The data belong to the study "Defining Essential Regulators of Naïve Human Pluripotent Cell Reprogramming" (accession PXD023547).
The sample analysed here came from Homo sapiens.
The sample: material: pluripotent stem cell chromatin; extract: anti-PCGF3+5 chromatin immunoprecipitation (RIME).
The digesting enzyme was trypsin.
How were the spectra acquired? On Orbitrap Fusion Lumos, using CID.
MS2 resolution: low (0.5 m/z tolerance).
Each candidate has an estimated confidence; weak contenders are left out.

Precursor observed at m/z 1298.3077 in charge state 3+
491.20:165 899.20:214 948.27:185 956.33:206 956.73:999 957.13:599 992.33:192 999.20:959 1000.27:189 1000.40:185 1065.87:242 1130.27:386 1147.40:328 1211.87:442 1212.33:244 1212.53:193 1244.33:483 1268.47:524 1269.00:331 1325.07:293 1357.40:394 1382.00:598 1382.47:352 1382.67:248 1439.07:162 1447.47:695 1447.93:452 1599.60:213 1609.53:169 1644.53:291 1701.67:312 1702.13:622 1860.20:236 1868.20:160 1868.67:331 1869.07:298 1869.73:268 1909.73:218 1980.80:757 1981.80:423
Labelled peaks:
- b10(2+), 899.20
- b11(2+), 956.73
- b12(2+), 992.33
- y8, 999.20
- y8 13C, 1000.27
- b13(2+), 1065.87
- y9, 1130.27
- b14(2+), 1147.40
- b15(2+), 1211.87
- y10, 1244.33
- b16(2+), 1268.47
- b17(2+), 1325.07
- y11, 1357.40
- b18(2+), 1382.00
- b19-NH3(2+) or b19-H2O(2+), 1439.07
- b19(2+), 1447.47
- y13, 1599.60
- b22(2+), 1609.53
- y24(2+), 1644.53
- y25(2+), 1702.13
- b26(2+), 1860.20
- y15, 1909.73
- y16, 1980.80
- y16 13C, 1981.80
Sequences that fit:
1. [TMTpro]-ADNNFNK[TMTpro]EQQN[Deamidated]AFYEILNMPNLNEEQR (55%)
2. [TMTpro]-ADN[Deamidated]NFNK[TMTpro]EQQNAFYEILNMPNLNEEQR (10%)
3. [TMTpro]-ADNN[Deamidated]FNK[TMTpro]EQQNAFYEILNMPNLNEEQR (10%)
4. [TMTpro]-ADNNFN[Deamidated]K[TMTpro]EQQNAFYEILNMPNLNEEQR (10%)
The site of the modification is ambiguous.
Protein's organism: Staphylococcus aureus